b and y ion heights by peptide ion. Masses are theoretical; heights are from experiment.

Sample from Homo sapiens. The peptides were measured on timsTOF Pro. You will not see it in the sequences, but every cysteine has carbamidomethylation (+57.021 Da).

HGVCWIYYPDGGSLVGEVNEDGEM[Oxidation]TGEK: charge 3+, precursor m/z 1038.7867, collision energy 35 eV
458.710	80	b7(2+)
581.260	40	y5
677.277	37	y12(2+)
746.819	82	b13(2+)
881.406	60	b16(2+)
882.351	23	y8
912.402	58	y18(2+)
916.413	5	b7
945.928	100	b17(2+)
995.462	34	b18(2+)
1018.442	56	y20(2+)
1052.483	45	b19(2+)
1079.477	29	b8
1224.505	32	y11

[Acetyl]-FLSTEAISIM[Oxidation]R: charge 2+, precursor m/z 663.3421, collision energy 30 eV
620.293	93	b5
706.392	56	y6
835.434	100	y7
936.482	63	y8
1151.565	48	b10

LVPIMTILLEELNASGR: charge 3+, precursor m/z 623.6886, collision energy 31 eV
390.210	70	y4
504.252	32	y5
554.337	28	b5
617.337	49	y6
746.379	100	y7
875.422	72	y8
1101.590	28	y10

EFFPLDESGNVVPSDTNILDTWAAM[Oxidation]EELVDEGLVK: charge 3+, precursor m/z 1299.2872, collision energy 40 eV
416.287	81	y4
878.393	52	b7
1024.516	100	y18(2+)
1281.618	36	y23(2+)
1331.152	21	y24(2+)
1605.783	26	y14

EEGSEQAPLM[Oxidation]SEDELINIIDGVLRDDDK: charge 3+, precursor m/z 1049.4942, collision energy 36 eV
403.146	33	b4
459.238	100	y8(2+)
516.751	60	y9(2+)
532.189	41	b5
573.293	56	y10(2+)
660.247	43	b6
731.284	64	b7
1030.013	48	y18(2+)
1032.496	14	y9
1145.580	34	y10
1208.599	49	y21(2+)
1244.118	14	y22(2+)